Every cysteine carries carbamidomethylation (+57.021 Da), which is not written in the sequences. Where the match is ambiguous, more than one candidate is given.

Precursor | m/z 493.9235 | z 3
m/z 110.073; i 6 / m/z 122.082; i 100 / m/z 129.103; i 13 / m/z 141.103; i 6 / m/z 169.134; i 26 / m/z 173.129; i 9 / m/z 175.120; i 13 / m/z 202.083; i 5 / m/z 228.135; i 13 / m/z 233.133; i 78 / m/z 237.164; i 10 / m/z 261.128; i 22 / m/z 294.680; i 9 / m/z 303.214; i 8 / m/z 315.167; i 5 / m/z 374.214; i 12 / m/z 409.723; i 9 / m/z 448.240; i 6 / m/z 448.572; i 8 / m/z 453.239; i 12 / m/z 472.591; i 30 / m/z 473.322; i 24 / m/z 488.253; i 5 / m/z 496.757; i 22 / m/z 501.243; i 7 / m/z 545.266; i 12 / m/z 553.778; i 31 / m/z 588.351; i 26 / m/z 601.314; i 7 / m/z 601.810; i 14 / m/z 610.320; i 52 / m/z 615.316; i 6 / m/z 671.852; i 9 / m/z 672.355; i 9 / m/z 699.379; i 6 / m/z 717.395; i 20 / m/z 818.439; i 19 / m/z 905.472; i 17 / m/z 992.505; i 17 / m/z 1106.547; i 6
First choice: M[+15.9949]ILNSSTEDGIKR (0.99)
Modifications: oxidation on M1
Formula: C60H106N18O23S
Matched intensity: 71%
From protein: Type-1 angiotensin II receptor (AGTR1, P30556)
Location: 1-13
Protein's organism: Homo sapiens
Order taken from the database: M1-I2, G10-I11
Peak identities:
m/z 175.120: y1+
m/z 202.083: internal-NS
m/z 228.135: internal-LN
m/z 233.133: a2+
m/z 237.164: y4++
m/z 261.128: b2+
m/z 294.680: y5++
m/z 303.214: y2+
m/z 315.167: internal-LNS
m/z 374.214: b3+
m/z 409.723: y7++
m/z 453.239: y8++
m/z 472.591: parent-CH4SO+++
m/z 473.322: y4+
m/z 488.253: b4+
m/z 496.757: y9++
m/z 545.266: y10-NH3++
m/z 553.778: y10++
m/z 588.351: y5+
m/z 601.314: y11-H2O++
m/z 601.810: y11-NH3++
m/z 610.320: y11++
m/z 699.379: y6-H2O+
m/z 717.395: y6+
m/z 818.439: y7+
m/z 905.472: y8+
m/z 992.505: y9+
m/z 1106.547: y10+

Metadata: Organism: Homo sapiens. The proteins were cleaved with trypsin. Which fragmentation method? HCD.